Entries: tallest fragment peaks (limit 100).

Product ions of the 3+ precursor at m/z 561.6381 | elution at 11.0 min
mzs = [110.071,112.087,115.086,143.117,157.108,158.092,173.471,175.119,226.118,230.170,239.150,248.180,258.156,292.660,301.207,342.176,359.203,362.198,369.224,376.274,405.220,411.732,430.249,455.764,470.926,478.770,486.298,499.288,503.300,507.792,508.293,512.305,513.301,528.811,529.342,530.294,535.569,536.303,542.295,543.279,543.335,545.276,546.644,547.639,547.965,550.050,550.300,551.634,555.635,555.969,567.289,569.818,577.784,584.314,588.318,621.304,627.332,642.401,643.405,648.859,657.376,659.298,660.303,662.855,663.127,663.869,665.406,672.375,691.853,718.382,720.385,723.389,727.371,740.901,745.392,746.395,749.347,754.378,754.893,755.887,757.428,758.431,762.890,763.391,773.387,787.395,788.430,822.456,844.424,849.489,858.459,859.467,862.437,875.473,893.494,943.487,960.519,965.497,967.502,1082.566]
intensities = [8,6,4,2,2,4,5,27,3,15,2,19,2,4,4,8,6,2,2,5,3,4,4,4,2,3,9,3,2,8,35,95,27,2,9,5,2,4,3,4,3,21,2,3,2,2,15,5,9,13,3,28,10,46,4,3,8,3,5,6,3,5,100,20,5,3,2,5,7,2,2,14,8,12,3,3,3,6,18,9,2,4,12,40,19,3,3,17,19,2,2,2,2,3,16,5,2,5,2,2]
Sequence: [TMT6plex]-AEDDIAVRPQPSR 0.99
Elemental formula: C68[13C]4H120N21[15N]O24
Calculated monoisotopic mass: 1681.8950 Da
Error: -1.5 ppm
Backbone bonds with an ion: 10 of 12
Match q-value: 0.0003
Taxon: Chaetomium thermophilum
Precursor neutral mass: 1681.892 Da
Peak labels: 660.30 -> b4; 512.31 -> y9²⁺; 584.31 -> y5; 569.82 -> y10²⁺; 175.12 -> y1; 545.28 -> b3; 662.86 -> b10²⁺; 773.39 -> b5; 844.42 -> b6; 754.89 -> b12²⁺; 822.46 -> y7-NH3; 893.49 -> y8-NH3; 230.17 -> tag ion; 550.30 -> b8²⁺; 723.39 -> y6-NH3; 555.97 -> parent-H2O³⁺ 13C; 555.64 -> parent-H2O³⁺; 342.18 -> y3-NH3; 627.33 -> y11²⁺; 691.85 -> y12²⁺; 112.09 -> imm. R-NH3; 359.20 -> y3; 943.49 -> b7; 430.25 -> b2; 158.09 -> y1-NH3; 292.66 -> y5²⁺; 301.21 -> b1; 411.73 -> y7-NH3²⁺; 455.76 -> y8²⁺; 226.12 -> PQ internal; 745.39 -> a5; 567.29 -> y5-NH3; 157.11 -> y1-H2O; 503.30 -> y9-H2O²⁺; 362.20 -> y6-NH3²⁺; 1082.57 -> b8-NH3

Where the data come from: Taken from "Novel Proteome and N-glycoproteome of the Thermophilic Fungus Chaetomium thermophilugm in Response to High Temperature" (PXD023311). This sample is of Thermochaetoides thermophila origin. Sample conditions: strain: CGMCC 3.17990; material: mycelium; medium: CCM medium; time: 3 days growth; temperature: 30, 50 and 55 °C mixed in one TMT set; fraction: 4. enzyme=trypsin. Mass spectrometer: Q Exactive Plus. Fragmentation method: HCD.